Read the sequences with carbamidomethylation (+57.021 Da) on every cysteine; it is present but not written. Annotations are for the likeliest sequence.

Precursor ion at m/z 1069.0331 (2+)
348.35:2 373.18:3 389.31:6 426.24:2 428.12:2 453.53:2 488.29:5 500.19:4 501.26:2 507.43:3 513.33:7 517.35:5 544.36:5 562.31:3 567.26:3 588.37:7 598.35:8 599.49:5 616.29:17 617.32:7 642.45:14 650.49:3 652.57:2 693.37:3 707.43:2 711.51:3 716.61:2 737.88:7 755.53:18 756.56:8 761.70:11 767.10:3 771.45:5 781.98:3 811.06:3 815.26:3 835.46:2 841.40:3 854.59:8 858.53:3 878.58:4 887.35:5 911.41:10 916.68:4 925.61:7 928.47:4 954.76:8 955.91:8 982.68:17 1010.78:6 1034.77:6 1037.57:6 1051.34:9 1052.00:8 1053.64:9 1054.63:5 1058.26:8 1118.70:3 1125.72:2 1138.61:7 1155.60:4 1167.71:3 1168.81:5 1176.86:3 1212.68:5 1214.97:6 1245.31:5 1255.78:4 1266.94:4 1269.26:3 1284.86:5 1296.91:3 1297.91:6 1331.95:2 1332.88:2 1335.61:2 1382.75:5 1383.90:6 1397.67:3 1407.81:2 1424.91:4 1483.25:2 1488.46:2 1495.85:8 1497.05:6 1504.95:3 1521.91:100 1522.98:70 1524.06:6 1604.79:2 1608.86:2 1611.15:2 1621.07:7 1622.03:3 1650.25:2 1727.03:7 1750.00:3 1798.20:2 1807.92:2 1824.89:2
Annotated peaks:
1521.91,y15
1522.98,y15 iso1
755.53,y7
616.29,b5
982.68,y10
642.45,y6
761.70,y15++
1053.64,y11
854.59,y8
1495.85,b14
756.56,y7 iso1
598.35,b5-H2O
1138.61,b10-NH3
617.32,b5 iso1
513.33,y5
925.61,y9
588.37,a5
1621.07,y16
1383.90,b13 iso1
1497.05,b14 iso1
1054.63,y11 iso1
1382.75,b13
1212.68,b11
517.35,b4
1424.91,y14
500.19,b4-NH3
1155.60,b10
811.06,y16++
1622.03,y16 iso1
1296.91,y13
1167.71,y12
841.40,b7
1750.00,y17
1407.81,y14-NH3
1824.89,b17
426.24,y4
1807.92,b17-NH3
Hits:
#1 VQCEVPQENAGAVIESLGAR[Label:13C(6)15N(4)]: 99%
Modified residues: a heavy SILAC label on R20
Chemical formula: C82[13C]6H147N23[15N]4O32S
Precursor mass error: +0.4 ppm
Backbone bonds with an ion: 15 of 19
Precursor neutral mass: 2136.052 Da

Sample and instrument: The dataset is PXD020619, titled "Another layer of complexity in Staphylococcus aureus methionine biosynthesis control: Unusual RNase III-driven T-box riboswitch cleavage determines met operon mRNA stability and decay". The sample is from Staphylococcus aureus subsp. aureus str. Newman. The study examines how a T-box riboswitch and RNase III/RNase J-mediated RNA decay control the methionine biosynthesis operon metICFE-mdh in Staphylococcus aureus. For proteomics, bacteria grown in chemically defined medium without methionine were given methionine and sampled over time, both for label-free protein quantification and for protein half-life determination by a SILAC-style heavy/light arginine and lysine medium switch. Experimental condition: strain: Newman; material: cells; medium: chemically defined medium without methionine; treatment: methionine addition after methionine deprivation; dose: 10 mM methionine. The proteins underwent trypsin digestion. Fragment masses are of low resolution, good to about 0.5 m/z.